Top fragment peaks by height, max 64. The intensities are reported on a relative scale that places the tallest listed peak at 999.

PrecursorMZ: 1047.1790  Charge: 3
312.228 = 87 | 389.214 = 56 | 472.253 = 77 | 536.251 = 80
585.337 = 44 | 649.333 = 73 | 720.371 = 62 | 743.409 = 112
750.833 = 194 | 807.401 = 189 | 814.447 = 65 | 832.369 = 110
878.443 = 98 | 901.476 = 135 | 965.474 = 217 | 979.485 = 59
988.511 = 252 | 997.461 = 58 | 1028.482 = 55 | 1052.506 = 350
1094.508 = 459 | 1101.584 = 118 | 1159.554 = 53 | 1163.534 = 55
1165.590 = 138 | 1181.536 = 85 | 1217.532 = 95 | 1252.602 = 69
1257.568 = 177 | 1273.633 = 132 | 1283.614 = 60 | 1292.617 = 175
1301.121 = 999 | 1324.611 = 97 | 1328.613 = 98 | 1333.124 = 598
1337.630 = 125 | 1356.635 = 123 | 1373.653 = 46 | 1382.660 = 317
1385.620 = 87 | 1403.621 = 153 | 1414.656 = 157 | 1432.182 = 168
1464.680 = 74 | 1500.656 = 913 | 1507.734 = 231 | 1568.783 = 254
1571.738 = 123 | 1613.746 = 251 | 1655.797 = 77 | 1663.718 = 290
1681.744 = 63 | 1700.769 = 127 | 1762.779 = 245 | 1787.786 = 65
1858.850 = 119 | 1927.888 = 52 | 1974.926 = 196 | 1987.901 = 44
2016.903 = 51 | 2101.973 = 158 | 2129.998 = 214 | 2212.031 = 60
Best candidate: LVVYPWTQRYFDSFGDLSSASAIM(+15.99)GNAK
Confidence in the match: 0.99
PTMs: oxidation on M24
Molecular formula: C143H211N35O43S
Mass error: +1.0 ppm
Peptide ends: one end was not made by the enzyme
Residues the ladder does not order: L1-V3, P5-D12, S13-F14, G15-D16, G25-K28
Labelled peaks:
1301.121 → y24-CH4SO^2+
1333.124 → y24^2+
1052.506 → y11
1382.660 → y25-CH4SO^2+
1568.783 → b12
988.511 → y11-CH4SO
1507.734 → y16-CH4SO
965.474 → y10
1974.926 → b16
807.401 → y8
1414.656 → y25^2+
1165.590 → y12
901.476 → y10-CH4SO
1273.633 → y14-CH4SO
1337.630 → y14
1571.738 → y16
1101.584 → y12-CH4SO
743.409 → y8-CH4SO
878.443 → y9
1324.611 → y24-NH3^2+
312.228 → b3
536.251 → y5
472.253 → y5-CH4SO
649.333 → y6
814.447 → y9-CH4SO
720.371 → y7
389.214 → y4
585.337 → y6-CH4SO

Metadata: The sample originates from Mus musculus. Dentaries cleaned, crushed, HCl-demineralised; pellet resuspended in ammonium bicarbonate/DTT/urea, trypsin digested; nano-LC C18 120 min gradient on Q Exactive, DDA top-10, label-free spectral counting. Sample conditions: strain: CBB6F1; material: mandible (dentary); genotype: wild type; treatment: post-mortem at 21 °C; time: 24 h post-mortem. The digest was prepared with trypsin. The instrument used was Q Exactive.